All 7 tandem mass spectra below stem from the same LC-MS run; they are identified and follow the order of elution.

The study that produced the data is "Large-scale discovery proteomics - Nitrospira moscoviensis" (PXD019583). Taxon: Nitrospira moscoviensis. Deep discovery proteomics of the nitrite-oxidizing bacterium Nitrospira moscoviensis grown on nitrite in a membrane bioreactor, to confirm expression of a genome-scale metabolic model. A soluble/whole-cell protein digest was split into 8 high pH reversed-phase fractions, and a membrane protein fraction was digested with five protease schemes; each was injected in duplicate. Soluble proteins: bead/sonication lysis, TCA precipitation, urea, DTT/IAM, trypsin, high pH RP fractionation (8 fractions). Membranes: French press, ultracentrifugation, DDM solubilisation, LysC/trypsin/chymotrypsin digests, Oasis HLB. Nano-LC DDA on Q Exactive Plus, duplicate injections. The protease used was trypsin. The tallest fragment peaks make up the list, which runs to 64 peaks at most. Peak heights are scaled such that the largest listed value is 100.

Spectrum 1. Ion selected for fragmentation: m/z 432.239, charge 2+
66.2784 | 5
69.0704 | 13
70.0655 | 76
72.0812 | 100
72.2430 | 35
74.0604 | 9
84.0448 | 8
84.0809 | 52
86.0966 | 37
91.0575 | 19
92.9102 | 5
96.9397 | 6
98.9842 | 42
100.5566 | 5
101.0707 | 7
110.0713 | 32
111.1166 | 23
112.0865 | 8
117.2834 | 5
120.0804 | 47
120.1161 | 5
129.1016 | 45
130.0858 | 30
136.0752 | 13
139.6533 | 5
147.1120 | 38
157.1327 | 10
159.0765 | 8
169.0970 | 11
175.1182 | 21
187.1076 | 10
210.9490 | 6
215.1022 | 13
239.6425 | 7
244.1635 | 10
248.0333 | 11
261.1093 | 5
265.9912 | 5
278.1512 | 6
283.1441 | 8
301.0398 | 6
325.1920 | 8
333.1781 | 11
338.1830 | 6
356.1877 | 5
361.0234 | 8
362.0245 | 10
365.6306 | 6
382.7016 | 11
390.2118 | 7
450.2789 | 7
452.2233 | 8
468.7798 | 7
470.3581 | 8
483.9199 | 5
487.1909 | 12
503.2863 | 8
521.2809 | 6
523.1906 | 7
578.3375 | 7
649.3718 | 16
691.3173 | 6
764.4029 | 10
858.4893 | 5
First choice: VDAQFRK, 0.99
Calculated monoisotopic mass: 862.4661 Da; Taxon: Nitrospira moscoviensis; Order taken from the database: F5-R6
Peak assignments:
66.2784 | 5 unassigned
69.0704 | 13 unassigned
70.0655 | 76 unassigned
72.0812 | 100 Imm-V
72.2430 | 35 unassigned
74.0604 | 9 unassigned
84.0448 | 8 Imm-Q-NH3
84.0809 | 52 Imm-K-NH3
86.0966 | 37 unassigned
91.0575 | 19 unassigned
92.9102 | 5 unassigned
96.9397 | 6 unassigned
98.9842 | 42 unassigned
100.5566 | 5 unassigned
101.0707 | 7 Imm-Q
110.0713 | 32 unassigned
111.1166 | 23 unassigned
112.0865 | 8 Imm-R-NH3
117.2834 | 5 unassigned
120.0804 | 47 Imm-F
120.1161 | 5 unassigned
129.1016 | 45 y1-H2O
130.0858 | 30 y1-NH3
136.0752 | 13 unassigned
139.6533 | 5 unassigned
147.1120 | 38 y1
157.1327 | 10 unassigned
159.0765 | 8 unassigned
169.0970 | 11 unassigned
175.1182 | 21 unassigned
187.1076 | 10 a2
210.9490 | 6 unassigned
215.1022 | 13 b2
239.6425 | 7 unassigned
244.1635 | 10 unassigned
248.0333 | 11 unassigned
261.1093 | 5 unassigned
265.9912 | 5 unassigned
278.1512 | 6 unassigned
283.1441 | 8 unassigned
301.0398 | 6 unassigned
325.1920 | 8 y5++
333.1781 | 11 unassigned
338.1830 | 6 unassigned
356.1877 | 5 unassigned
361.0234 | 8 unassigned
362.0245 | 10 unassigned
365.6306 | 6 unassigned
382.7016 | 11 y6++
390.2118 | 7 unassigned
450.2789 | 7 y3
452.2233 | 8 unassigned
468.7798 | 7 unassigned
470.3581 | 8 unassigned
483.9199 | 5 unassigned
487.1909 | 12 unassigned
503.2863 | 8 unassigned
521.2809 | 6 unassigned
523.1906 | 7 unassigned
578.3375 | 7 y4
649.3718 | 16 y5
691.3173 | 6 unassigned
764.4029 | 10 y6
858.4893 | 5 unassigned

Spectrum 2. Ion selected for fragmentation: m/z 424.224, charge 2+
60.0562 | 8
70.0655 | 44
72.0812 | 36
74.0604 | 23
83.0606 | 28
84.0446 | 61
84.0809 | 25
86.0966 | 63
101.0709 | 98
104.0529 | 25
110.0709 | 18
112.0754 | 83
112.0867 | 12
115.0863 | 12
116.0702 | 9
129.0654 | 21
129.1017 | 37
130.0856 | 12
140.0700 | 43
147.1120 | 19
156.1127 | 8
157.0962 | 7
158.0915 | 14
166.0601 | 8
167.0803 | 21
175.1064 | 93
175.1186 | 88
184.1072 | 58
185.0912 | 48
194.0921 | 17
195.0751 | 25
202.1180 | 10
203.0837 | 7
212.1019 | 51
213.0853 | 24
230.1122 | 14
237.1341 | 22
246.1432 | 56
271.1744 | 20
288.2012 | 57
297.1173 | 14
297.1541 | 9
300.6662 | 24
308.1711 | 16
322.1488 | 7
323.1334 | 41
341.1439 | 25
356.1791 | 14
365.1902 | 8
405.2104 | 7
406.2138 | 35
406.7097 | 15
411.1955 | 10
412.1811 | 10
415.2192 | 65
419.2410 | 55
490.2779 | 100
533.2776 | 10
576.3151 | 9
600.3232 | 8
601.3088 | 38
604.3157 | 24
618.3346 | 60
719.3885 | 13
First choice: QTQAMLR, 0.99
Calculated monoisotopic mass: 846.4382 Da; Taxon: Nitrospira moscoviensis; Order taken from the database: none
Peak assignments:
60.0562 | 8 unassigned
70.0655 | 44 unassigned
72.0812 | 36 unassigned
74.0604 | 23 Imm-T
83.0606 | 28 unassigned
84.0446 | 61 Imm-Q-NH3
84.0809 | 25 unassigned
86.0966 | 63 Imm-L/I
101.0709 | 98 a1
104.0529 | 25 Imm-M
110.0709 | 18 unassigned
112.0754 | 83 unassigned
112.0867 | 12 Imm-R-NH3
115.0863 | 12 unassigned
116.0702 | 9 unassigned
129.0654 | 21 unassigned
129.1017 | 37 unassigned
130.0856 | 12 unassigned
140.0700 | 43 unassigned
147.1120 | 19 unassigned
156.1127 | 8 unassigned
157.0962 | 7 unassigned
158.0915 | 14 y1-NH3
166.0601 | 8 unassigned
167.0803 | 21 unassigned
175.1064 | 93 unassigned
175.1186 | 88 y1
184.1072 | 58 unassigned
185.0912 | 48 unassigned
194.0921 | 17 unassigned
195.0751 | 25 unassigned
202.1180 | 10 a2
203.0837 | 7 internal AM
212.1019 | 51 b2-H2O
213.0853 | 24 b2-NH3
230.1122 | 14 b2
237.1341 | 22 unassigned
246.1432 | 56 unassigned
271.1744 | 20 y2-NH3
288.2012 | 57 y2
297.1173 | 14 unassigned
297.1541 | 9 unassigned
300.6662 | 24 unassigned
308.1711 | 16 unassigned
322.1488 | 7 unassigned
323.1334 | 41 unassigned
341.1439 | 25 b3-NH3
356.1791 | 14 unassigned
365.1902 | 8 unassigned
405.2104 | 7 unassigned
406.2138 | 35 unassigned
406.7097 | 15 unassigned
411.1955 | 10 b4-H2O
412.1811 | 10 b4-NH3
415.2192 | 65 parent-H2O++
419.2410 | 55 y3
490.2779 | 100 y4
533.2776 | 10 unassigned
576.3151 | 9 unassigned
600.3232 | 8 unassigned
601.3088 | 38 y5-NH3
604.3157 | 24 unassigned
618.3346 | 60 y5
719.3885 | 13 y6

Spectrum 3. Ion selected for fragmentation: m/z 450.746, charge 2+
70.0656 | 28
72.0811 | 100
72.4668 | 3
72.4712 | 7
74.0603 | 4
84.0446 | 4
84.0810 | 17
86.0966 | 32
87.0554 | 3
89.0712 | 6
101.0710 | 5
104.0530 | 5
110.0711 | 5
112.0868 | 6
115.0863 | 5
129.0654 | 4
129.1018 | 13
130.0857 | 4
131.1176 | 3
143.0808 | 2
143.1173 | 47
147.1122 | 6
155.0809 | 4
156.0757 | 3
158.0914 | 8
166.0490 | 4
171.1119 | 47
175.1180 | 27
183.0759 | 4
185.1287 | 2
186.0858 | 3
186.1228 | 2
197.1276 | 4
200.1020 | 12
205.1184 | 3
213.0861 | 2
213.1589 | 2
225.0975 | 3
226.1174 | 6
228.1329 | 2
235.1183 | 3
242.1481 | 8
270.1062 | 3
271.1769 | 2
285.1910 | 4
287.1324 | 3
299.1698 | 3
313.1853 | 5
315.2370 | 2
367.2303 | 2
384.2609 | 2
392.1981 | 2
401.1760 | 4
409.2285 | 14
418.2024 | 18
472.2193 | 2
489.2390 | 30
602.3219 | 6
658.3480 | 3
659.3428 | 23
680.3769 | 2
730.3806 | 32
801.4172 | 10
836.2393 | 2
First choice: VAAGLAGGER, 0.99
Calculated monoisotopic mass: 899.4825 Da; Taxon: Nitrospira moscoviensis; Order taken from the database: G7-E9
Peak assignments:
70.0656 | 28 unassigned
72.0811 | 100 Imm-V
72.4668 | 3 unassigned
72.4712 | 7 unassigned
74.0603 | 4 unassigned
84.0446 | 4 Imm-E-H2O
84.0810 | 17 unassigned
86.0966 | 32 Imm-L/I
87.0554 | 3 unassigned
89.0712 | 6 unassigned
101.0710 | 5 internal AG-CO
104.0530 | 5 unassigned
110.0711 | 5 unassigned
112.0868 | 6 Imm-R-NH3
115.0863 | 5 internal AA-CO
129.0654 | 4 internal AG
129.1018 | 13 unassigned
130.0857 | 4 unassigned
131.1176 | 3 unassigned
143.0808 | 2 internal AA
143.1173 | 47 a2
147.1122 | 6 unassigned
155.0809 | 4 unassigned
156.0757 | 3 unassigned
158.0914 | 8 y1-NH3
166.0490 | 4 unassigned
171.1119 | 47 b2
175.1180 | 27 y1
183.0759 | 4 unassigned
185.1287 | 2 internal LA
186.0858 | 3 internal AGG
186.1228 | 2 unassigned
197.1276 | 4 unassigned
200.1020 | 12 internal AAG
205.1184 | 3 unassigned
213.0861 | 2 unassigned
213.1589 | 2 unassigned
225.0975 | 3 unassigned
226.1174 | 6 unassigned
228.1329 | 2 unassigned
235.1183 | 3 unassigned
242.1481 | 8 b3
270.1062 | 3 unassigned
271.1769 | 2 a4
285.1910 | 4 unassigned
287.1324 | 3 y2-NH3
299.1698 | 3 b4
313.1853 | 5 internal AAGL
315.2370 | 2 unassigned
367.2303 | 2 unassigned
384.2609 | 2 unassigned
392.1981 | 2 unassigned
401.1760 | 4 y4-NH3
409.2285 | 14 unassigned
418.2024 | 18 y4
472.2193 | 2 unassigned
489.2390 | 30 y5
602.3219 | 6 y6
658.3480 | 3 unassigned
659.3428 | 23 y7
680.3769 | 2 unassigned
730.3806 | 32 y8
801.4172 | 10 y9
836.2393 | 2 unassigned

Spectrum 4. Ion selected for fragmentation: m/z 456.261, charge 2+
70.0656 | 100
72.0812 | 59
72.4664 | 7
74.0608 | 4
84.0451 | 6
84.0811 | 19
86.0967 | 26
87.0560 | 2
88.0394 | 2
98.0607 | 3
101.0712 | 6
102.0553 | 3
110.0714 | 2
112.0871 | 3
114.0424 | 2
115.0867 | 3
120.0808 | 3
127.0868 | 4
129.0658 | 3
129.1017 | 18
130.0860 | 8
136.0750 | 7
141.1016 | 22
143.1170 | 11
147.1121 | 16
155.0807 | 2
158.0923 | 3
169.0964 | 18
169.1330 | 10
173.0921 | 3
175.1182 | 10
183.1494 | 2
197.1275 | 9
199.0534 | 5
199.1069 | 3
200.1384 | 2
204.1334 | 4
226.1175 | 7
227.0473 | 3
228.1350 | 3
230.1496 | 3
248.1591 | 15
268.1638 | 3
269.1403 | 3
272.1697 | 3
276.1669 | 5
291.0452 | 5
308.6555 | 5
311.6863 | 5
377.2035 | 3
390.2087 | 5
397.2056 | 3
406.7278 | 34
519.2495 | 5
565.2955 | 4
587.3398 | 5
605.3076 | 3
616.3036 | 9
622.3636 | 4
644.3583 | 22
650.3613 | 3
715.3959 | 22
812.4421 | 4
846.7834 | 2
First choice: VPAGPLETK, 0.99
Calculated monoisotopic mass: 910.5124 Da; Taxon: Nitrospira moscoviensis; Order taken from the database: P5-L6
Peak assignments:
70.0656 | 100 Imm-P
72.0812 | 59 Imm-V
72.4664 | 7 unassigned
74.0608 | 4 Imm-T
84.0451 | 6 Imm-E-H2O
84.0811 | 19 Imm-K-NH3
86.0967 | 26 Imm-L/I
87.0560 | 2 unassigned
88.0394 | 2 unassigned
98.0607 | 3 unassigned
101.0712 | 6 internal AG-CO
102.0553 | 3 Imm-E
110.0714 | 2 unassigned
112.0871 | 3 unassigned
114.0424 | 2 unassigned
115.0867 | 3 unassigned
120.0808 | 3 unassigned
127.0868 | 4 internal GP-CO
129.0658 | 3 internal AG
129.1017 | 18 y1-H2O
130.0860 | 8 y1-NH3
136.0750 | 7 unassigned
141.1016 | 22 internal PA-CO
143.1170 | 11 unassigned
147.1121 | 16 y1
155.0807 | 2 internal GP
158.0923 | 3 unassigned
169.0964 | 18 internal PA
169.1330 | 10 a2
173.0921 | 3 unassigned
175.1182 | 10 unassigned
183.1494 | 2 unassigned
197.1275 | 9 b2
199.0534 | 5 unassigned
199.1069 | 3 unassigned
200.1384 | 2 unassigned
204.1334 | 4 unassigned
226.1175 | 7 internal PAG
227.0473 | 3 unassigned
228.1350 | 3 unassigned
230.1496 | 3 y2-H2O
248.1591 | 15 y2
268.1638 | 3 b3
269.1403 | 3 unassigned
272.1697 | 3 unassigned
276.1669 | 5 unassigned
291.0452 | 5 unassigned
308.6555 | 5 unassigned
311.6863 | 5 unassigned
377.2035 | 3 y3
390.2087 | 5 unassigned
397.2056 | 3 internal GPLE
406.7278 | 34 y8++
519.2495 | 5 unassigned
565.2955 | 4 internal PAGPLE
587.3398 | 5 y5
605.3076 | 3 unassigned
616.3036 | 9 unassigned
622.3636 | 4 unassigned
644.3583 | 22 y6
650.3613 | 3 unassigned
715.3959 | 22 y7
812.4421 | 4 y8
846.7834 | 2 unassigned

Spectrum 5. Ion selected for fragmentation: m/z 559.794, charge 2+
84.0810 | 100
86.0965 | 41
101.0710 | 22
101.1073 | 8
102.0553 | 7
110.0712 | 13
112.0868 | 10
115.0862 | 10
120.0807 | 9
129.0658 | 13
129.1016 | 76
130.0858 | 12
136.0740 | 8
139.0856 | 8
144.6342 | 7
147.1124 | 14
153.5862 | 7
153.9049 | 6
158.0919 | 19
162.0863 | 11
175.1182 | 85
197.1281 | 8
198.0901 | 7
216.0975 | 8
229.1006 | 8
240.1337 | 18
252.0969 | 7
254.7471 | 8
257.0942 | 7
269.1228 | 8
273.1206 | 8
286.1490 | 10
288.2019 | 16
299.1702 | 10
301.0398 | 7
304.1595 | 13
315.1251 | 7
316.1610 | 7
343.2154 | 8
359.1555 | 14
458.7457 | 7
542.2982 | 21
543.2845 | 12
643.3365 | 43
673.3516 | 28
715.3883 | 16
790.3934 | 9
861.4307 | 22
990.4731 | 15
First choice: KEAFPIEER, 0.99
Calculated monoisotopic mass: 1117.5768 Da; Taxon: Nitrospira moscoviensis; Order taken from the database: P5-E7
Peak assignments:
84.0810 | 100 Imm-K-NH3
86.0965 | 41 Imm-L/I
101.0710 | 22 unassigned
101.1073 | 8 a1
102.0553 | 7 Imm-E
110.0712 | 13 unassigned
112.0868 | 10 Imm-R-NH3
115.0862 | 10 unassigned
120.0807 | 9 Imm-F
129.0658 | 13 unassigned
129.1016 | 76 unassigned
130.0858 | 12 unassigned
136.0740 | 8 unassigned
139.0856 | 8 unassigned
144.6342 | 7 unassigned
147.1124 | 14 unassigned
153.5862 | 7 unassigned
153.9049 | 6 unassigned
158.0919 | 19 y1-NH3
162.0863 | 11 unassigned
175.1182 | 85 y1
197.1281 | 8 unassigned
198.0901 | 7 unassigned
216.0975 | 8 unassigned
229.1006 | 8 unassigned
240.1337 | 18 b2-H2O
252.0969 | 7 unassigned
254.7471 | 8 unassigned
257.0942 | 7 unassigned
269.1228 | 8 unassigned
273.1206 | 8 unassigned
286.1490 | 10 y2-H2O
288.2019 | 16 unassigned
299.1702 | 10 unassigned
301.0398 | 7 unassigned
304.1595 | 13 y2
315.1251 | 7 unassigned
316.1610 | 7 internal AFP
343.2154 | 8 unassigned
359.1555 | 14 unassigned
458.7457 | 7 unassigned
542.2982 | 21 unassigned
543.2845 | 12 unassigned
643.3365 | 43 y5
673.3516 | 28 unassigned
715.3883 | 16 unassigned
790.3934 | 9 y6
861.4307 | 22 y7
990.4731 | 15 y8

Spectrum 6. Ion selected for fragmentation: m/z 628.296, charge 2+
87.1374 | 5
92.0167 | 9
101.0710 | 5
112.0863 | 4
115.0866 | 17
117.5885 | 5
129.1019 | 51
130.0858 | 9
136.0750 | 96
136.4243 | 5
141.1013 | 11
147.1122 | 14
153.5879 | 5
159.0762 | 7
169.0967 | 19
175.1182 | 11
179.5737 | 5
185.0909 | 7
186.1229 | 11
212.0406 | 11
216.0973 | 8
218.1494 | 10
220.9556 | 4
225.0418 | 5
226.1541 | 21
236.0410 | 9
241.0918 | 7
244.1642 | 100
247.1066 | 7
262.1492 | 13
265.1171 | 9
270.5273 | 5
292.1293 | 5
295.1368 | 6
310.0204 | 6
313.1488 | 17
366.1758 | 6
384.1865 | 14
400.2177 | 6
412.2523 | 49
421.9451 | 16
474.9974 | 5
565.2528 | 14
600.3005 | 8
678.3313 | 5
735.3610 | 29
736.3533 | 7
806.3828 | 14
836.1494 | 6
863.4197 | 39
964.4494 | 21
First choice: AGYTGAGLSSESR, 0.99
Calculated monoisotopic mass: 1254.5840 Da; Taxon: Nitrospira moscoviensis; Order taken from the database: A1-Y3, G5-A6, S9-E11
Peak assignments:
87.1374 | 5 unassigned
92.0167 | 9 unassigned
101.0710 | 5 a2
112.0863 | 4 Imm-R-NH3
115.0866 | 17 unassigned
117.5885 | 5 unassigned
129.1019 | 51 unassigned
130.0858 | 9 unassigned
136.0750 | 96 Imm-Y
136.4243 | 5 unassigned
141.1013 | 11 unassigned
147.1122 | 14 unassigned
153.5879 | 5 unassigned
159.0762 | 7 unassigned
169.0967 | 19 unassigned
175.1182 | 11 y1
179.5737 | 5 unassigned
185.0909 | 7 unassigned
186.1229 | 11 unassigned
212.0406 | 11 unassigned
216.0973 | 8 unassigned
218.1494 | 10 unassigned
220.9556 | 4 unassigned
225.0418 | 5 unassigned
226.1541 | 21 unassigned
236.0410 | 9 unassigned
241.0918 | 7 unassigned
244.1642 | 100 unassigned
247.1066 | 7 unassigned
262.1492 | 13 y2
265.1171 | 9 unassigned
270.5273 | 5 unassigned
292.1293 | 5 b3
295.1368 | 6 unassigned
310.0204 | 6 unassigned
313.1488 | 17 unassigned
366.1758 | 6 unassigned
384.1865 | 14 unassigned
400.2177 | 6 unassigned
412.2523 | 49 unassigned
421.9451 | 16 unassigned
474.9974 | 5 unassigned
565.2528 | 14 y5
600.3005 | 8 unassigned
678.3313 | 5 y6
735.3610 | 29 y7
736.3533 | 7 unassigned
806.3828 | 14 unassigned
836.1494 | 6 unassigned
863.4197 | 39 y9
964.4494 | 21 unassigned

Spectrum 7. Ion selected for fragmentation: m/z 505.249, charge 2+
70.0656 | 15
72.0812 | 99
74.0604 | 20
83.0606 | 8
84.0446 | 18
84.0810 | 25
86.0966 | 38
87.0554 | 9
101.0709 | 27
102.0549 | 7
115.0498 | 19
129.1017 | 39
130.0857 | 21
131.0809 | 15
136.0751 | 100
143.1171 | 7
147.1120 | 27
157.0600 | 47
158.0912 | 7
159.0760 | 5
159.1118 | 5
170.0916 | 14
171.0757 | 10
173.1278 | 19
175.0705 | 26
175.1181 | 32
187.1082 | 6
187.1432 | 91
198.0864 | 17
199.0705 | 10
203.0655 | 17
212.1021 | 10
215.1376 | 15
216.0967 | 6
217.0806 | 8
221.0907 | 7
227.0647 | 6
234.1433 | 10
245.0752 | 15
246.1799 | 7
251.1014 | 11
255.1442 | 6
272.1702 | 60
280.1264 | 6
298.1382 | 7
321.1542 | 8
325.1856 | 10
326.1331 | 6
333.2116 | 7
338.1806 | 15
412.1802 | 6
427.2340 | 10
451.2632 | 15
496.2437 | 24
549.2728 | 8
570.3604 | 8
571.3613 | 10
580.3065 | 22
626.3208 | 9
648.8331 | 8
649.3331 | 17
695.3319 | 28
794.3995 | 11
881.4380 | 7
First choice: QSVDEIYR, 0.99
Calculated monoisotopic mass: 1008.4876 Da; Taxon: Nitrospira moscoviensis; Order taken from the database: none
Peak assignments:
70.0656 | 15 unassigned
72.0812 | 99 Imm-V
74.0604 | 20 unassigned
83.0606 | 8 unassigned
84.0446 | 18 Imm-E-H2O
84.0810 | 25 unassigned
86.0966 | 38 Imm-L/I
87.0554 | 9 unassigned
101.0709 | 27 a1
102.0549 | 7 Imm-E
115.0498 | 19 unassigned
129.1017 | 39 unassigned
130.0857 | 21 unassigned
131.0809 | 15 unassigned
136.0751 | 100 Imm-Y
143.1171 | 7 unassigned
147.1120 | 27 unassigned
157.0600 | 47 unassigned
158.0912 | 7 y1-NH3
159.0760 | 5 unassigned
159.1118 | 5 unassigned
170.0916 | 14 unassigned
171.0757 | 10 unassigned
173.1278 | 19 unassigned
175.0705 | 26 unassigned
175.1181 | 32 y1
187.1082 | 6 unassigned
187.1432 | 91 unassigned
198.0864 | 17 b2-H2O
199.0705 | 10 b2-NH3
203.0655 | 17 unassigned
212.1021 | 10 unassigned
215.1376 | 15 unassigned
216.0967 | 6 b2
217.0806 | 8 unassigned
221.0907 | 7 unassigned
227.0647 | 6 unassigned
234.1433 | 10 unassigned
245.0752 | 15 unassigned
246.1799 | 7 unassigned
251.1014 | 11 unassigned
255.1442 | 6 unassigned
272.1702 | 60 unassigned
280.1264 | 6 unassigned
298.1382 | 7 b3-NH3
321.1542 | 8 y2-NH3
325.1856 | 10 unassigned
326.1331 | 6 unassigned
333.2116 | 7 unassigned
338.1806 | 15 y2
412.1802 | 6 b4-H2O
427.2340 | 10 unassigned
451.2632 | 15 y3
496.2437 | 24 parent-H2O++
549.2728 | 8 unassigned
570.3604 | 8 unassigned
571.3613 | 10 unassigned
580.3065 | 22 y4
626.3208 | 9 unassigned
648.8331 | 8 unassigned
649.3331 | 17 unassigned
695.3319 | 28 y5
794.3995 | 11 y6
881.4380 | 7 y7